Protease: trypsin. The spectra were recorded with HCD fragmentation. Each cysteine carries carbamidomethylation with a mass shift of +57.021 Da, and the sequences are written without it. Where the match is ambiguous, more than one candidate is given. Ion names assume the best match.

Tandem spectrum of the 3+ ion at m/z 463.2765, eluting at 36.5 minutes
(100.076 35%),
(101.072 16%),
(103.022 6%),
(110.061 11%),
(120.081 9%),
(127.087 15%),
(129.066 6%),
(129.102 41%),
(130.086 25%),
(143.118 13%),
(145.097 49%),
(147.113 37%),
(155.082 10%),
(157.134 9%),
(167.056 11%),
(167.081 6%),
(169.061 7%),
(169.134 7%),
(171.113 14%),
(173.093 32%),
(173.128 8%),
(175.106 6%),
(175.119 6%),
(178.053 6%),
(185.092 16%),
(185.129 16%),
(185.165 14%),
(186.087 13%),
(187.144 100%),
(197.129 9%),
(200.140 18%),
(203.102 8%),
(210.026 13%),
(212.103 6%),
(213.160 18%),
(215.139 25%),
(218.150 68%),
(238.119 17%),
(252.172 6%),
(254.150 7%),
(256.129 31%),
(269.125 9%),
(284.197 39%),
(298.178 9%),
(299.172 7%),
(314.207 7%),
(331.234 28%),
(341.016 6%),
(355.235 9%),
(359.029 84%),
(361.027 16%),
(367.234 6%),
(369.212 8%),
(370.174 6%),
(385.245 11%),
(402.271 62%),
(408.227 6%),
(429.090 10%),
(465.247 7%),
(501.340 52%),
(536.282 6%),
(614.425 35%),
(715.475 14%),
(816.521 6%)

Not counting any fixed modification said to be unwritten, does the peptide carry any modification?
Modifications to report: none.

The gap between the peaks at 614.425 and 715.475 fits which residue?
The match is threonine (T): gap 101.050, residue mass 101.048.

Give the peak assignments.
y1 +K 147.11
y2 +A 218.15
y3 +I 331.23
y4 +A 402.27
y5 +V 501.34
y6 +L 614.43
y7 +T 715.48
y8 +T 816.52
b2 +AT 173.09
y1-H2O 129.10
y1-NH3 130.09
y2-H2O 200.14
y3-NH3 314.21
y4-NH3 385.25
b2-H2O 155.08
b3-H2O 256.13
b4-H2O 369.21
a2 145.10
internal-LVA 284.20
internal-IGQ 299.17
internal-VAIA 355.24
Q immonium 101.07

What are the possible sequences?
ATTIGQTTLVAIAK (near certain)

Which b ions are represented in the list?
b2.

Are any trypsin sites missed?
None present.

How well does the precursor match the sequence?
Taking 463.2767 as the calculated m/z, the error equals -0.4 ppm.

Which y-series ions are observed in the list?
y1, y2, y3, y4, y5, y6, y7 and y8.